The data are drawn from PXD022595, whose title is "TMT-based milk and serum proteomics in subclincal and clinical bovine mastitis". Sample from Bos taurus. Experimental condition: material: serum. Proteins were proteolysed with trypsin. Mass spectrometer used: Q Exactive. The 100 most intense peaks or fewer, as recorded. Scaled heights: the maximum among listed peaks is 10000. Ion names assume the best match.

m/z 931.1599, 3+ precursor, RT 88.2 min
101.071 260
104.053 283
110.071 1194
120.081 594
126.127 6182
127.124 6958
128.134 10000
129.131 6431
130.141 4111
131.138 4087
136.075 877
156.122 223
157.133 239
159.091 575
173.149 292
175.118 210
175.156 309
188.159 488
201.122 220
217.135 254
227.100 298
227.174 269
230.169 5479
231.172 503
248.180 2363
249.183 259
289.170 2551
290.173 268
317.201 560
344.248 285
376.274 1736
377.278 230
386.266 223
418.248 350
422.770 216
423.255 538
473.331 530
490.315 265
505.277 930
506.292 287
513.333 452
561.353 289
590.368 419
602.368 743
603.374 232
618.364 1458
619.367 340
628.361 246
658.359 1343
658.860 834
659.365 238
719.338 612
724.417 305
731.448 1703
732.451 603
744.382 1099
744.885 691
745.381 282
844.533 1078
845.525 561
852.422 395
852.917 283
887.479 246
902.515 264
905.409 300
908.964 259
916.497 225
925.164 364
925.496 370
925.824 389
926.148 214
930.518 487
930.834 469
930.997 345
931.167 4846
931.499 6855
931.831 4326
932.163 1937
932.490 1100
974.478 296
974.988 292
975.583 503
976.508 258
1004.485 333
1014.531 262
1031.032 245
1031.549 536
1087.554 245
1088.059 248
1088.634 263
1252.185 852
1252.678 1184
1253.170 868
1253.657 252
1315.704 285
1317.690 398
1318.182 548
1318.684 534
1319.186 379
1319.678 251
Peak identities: 376.27 y1, 602.37 y3, 423.26 y5(2+), 1031.55 y7, 1315.70 y10, 658.36 y10(2+), 744.38 y12(2+), 852.42 y14(2+), 908.96 y15(2+), 974.48 y16(2+), 1031.03 y17(2+), 1087.55 y18(2+), 317.20 b1, 418.25 b2, 505.28 b3, 618.36 b4, 731.45 b5, 844.53 b6, 975.58 b7, 1014.53 y7-NH3, 590.37 a4, 925.16 precursor-H2O(3+), 931.17 precursor(3+), 104.05 imm(M), 230.17 intact tag, 126.13 tag reporter, 127.12 tag reporter, 128.13 tag reporter, 129.13 tag reporter, 130.14 tag reporter, 131.14 tag reporter, 231.17 intact tag 13C, 377.28 y1 13C, 603.37 y3 13C, 619.37 b4 13C, 658.86 y10(2+) 13C, 659.37 y10(2+) 13C2, 732.45 b5 13C, 744.89 y12(2+) 13C, 745.38 y12(2+) 13C2, 852.92 y14(2+) 13C, 925.50 precursor-H2O(3+) 13C, 925.82 precursor-H2O(3+) 13C2, 931.50 precursor(3+) 13C, 931.83 precursor(3+) 13C2, 932.16 precursor(3+) 13C3, 974.99 y16(2+) 13C, 1088.06 y18(2+) 13C
Candidate: [TMT6plex]-STSIIIMLTDGDANVGESRPEK[TMT6plex] [highly likely]
Chemical formula: C113[13C]8H205N29[15N]2O41S; Theoretical neutral mass: 2790.4839 Da; Error: -9.3 ppm; Bond coverage: 14 of 21; Protein: Inter-alpha-trypsin inhibitor heavy chain H3 (ITIH3, P56652); Protein's organism: Bos taurus; Measured neutral mass: 2790.458 Da
Looks chimeric with: [TMT6plex]-SSEADWVTDQLNQINYADHK[TMT6plex], 3+, precursor 931.47. Ions: 513.33 y2, 628.36 y3, 719.34 b5, 976.51 y6, 1004.49 b7